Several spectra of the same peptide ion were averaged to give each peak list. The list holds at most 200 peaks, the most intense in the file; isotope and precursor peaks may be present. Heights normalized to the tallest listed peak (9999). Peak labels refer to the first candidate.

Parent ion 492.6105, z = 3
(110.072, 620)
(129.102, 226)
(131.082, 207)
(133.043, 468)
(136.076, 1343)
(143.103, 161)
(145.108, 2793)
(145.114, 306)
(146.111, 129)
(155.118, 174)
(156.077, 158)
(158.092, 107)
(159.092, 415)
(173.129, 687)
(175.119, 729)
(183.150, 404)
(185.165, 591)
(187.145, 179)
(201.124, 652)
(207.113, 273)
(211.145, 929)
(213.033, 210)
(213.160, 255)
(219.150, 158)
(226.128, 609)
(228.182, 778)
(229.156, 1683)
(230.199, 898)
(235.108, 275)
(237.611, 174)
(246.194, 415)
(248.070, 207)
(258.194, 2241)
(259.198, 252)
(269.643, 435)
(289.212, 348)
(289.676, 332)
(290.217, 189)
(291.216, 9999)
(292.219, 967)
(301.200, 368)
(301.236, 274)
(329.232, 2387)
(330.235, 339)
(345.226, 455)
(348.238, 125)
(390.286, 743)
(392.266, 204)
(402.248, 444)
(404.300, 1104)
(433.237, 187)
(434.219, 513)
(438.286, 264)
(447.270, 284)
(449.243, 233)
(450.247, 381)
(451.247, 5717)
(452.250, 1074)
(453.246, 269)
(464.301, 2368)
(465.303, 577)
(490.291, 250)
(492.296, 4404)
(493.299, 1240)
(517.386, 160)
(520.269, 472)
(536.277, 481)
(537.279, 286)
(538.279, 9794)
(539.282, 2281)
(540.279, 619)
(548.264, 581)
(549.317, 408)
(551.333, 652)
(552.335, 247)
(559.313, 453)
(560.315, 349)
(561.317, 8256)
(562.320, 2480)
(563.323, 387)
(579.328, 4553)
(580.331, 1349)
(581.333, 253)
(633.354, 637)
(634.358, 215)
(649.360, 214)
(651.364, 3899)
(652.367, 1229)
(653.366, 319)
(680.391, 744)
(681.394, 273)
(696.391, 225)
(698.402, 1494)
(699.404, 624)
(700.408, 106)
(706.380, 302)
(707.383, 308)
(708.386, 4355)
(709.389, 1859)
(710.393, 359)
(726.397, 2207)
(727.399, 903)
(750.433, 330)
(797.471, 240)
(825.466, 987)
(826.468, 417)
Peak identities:
| m/z | ion |
|---|---|
| 291.22 | y1 |
| 451.25 | y2 |
| 226.13 | y2++ |
| 538.28 | y3 |
| 269.64 | y3++ |
| 651.36 | y4 |
| 750.43 | y5 |
| 258.19 | b1 |
| 329.23 | b2 |
| 579.33 | b4 |
| 726.40 | b5 |
| 825.47 | b6 |
| 433.24 | y2-H2O |
| 434.22 | y2-NH3 |
| 520.27 | y3-H2O |
| 633.35 | y4-H2O |
| 561.32 | b4-H2O |
| 708.39 | b5-H2O |
| 230.20 | a1 |
| 301.24 | a2 |
| 464.30 | a3 |
| 551.33 | a4 |
| 698.40 | a5 |
| 797.47 | a6 |
| 173.13 | int LS-CO |
| 185.17 | int VL-CO |
| 201.12 | int LS |
| 207.11 | int AY-CO |
| 213.16 | int VL |
| 235.11 | int AY |
| 248.07 | int SC[+57.0215] |
| 133.04 | imm. C(cam) |
| 136.08 | imm. Y |
| 145.11 | intact tag |
| 146.11 | intact tag M+1 |
| 259.20 | b1 M+1 |
| 292.22 | y1 M+1 |
| 330.24 | b2 M+1 |
| 452.25 | y2 M+1 |
| 453.25 | y2 M+2 |
| 465.30 | a3 M+1 |
| 539.28 | y3 M+1 |
| 540.28 | y3 M+2 |
| 552.34 | a4 M+1 |
| 562.32 | b4-H2O M+1 |
| 563.32 | b4-H2O M+2 |
| 580.33 | b4 M+1 |
| 581.33 | b4 M+2 |
| 634.36 | y4-H2O M+1 |
| 652.37 | y4 M+1 |
| 653.37 | y4 M+2 |
| 699.40 | a5 M+1 |
| 700.41 | a5 M+2 |
| 709.39 | b5-H2O M+1 |
| 710.39 | b5-H2O M+2 |
| 727.40 | b5 M+1 |
| 826.47 | b6 M+1 |
Best hit: [+144.1021]-LAYSFVLSC[+57.0215]K[+144.1021]
Confidence in the match: very high, 99%
Theoretical neutral mass: 1474.8098 Da | Share of listed intensity explained: 79% | Cleavages seen: 8 of 9 | Species: Plasmodium falciparum | Order not shown by the fragments: Y3-S4

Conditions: Sample from Plasmodium falciparum. Fragment ions were generated by HCD.